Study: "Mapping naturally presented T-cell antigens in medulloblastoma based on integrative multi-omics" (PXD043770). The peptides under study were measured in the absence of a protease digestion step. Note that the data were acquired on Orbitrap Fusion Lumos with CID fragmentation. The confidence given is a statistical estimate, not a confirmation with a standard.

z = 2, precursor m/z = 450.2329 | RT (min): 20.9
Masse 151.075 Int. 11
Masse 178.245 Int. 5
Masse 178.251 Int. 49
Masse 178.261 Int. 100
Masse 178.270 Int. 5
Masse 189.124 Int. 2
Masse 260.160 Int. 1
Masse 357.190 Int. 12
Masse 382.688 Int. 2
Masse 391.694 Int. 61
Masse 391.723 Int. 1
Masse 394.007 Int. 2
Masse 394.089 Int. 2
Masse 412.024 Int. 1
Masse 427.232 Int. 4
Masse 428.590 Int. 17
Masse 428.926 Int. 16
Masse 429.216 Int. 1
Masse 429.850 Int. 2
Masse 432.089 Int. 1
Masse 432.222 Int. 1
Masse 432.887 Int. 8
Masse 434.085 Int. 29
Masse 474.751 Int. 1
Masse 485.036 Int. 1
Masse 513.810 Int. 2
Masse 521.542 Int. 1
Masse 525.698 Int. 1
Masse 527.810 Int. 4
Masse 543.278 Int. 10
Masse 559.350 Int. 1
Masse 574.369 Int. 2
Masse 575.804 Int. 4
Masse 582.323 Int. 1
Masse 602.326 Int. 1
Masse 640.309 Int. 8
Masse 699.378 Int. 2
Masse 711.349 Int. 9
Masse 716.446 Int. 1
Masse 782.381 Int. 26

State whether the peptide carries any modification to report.
No, nothing to report.

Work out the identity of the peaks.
{"189.12": "y_2", "260.16": "y_3", "357.19": "b_3", "382.69": "b_8-18^2", "391.69": "b_8^2", "543.28": "y_6", "640.31": "b_6", "699.38": "y_7", "711.35": "b_7", "782.38": "b_8"}

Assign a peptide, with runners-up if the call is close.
{"AERPGEAAV": "firm"}

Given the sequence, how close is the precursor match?
Calculated m/z: 450.2327; error: +0.4 ppm.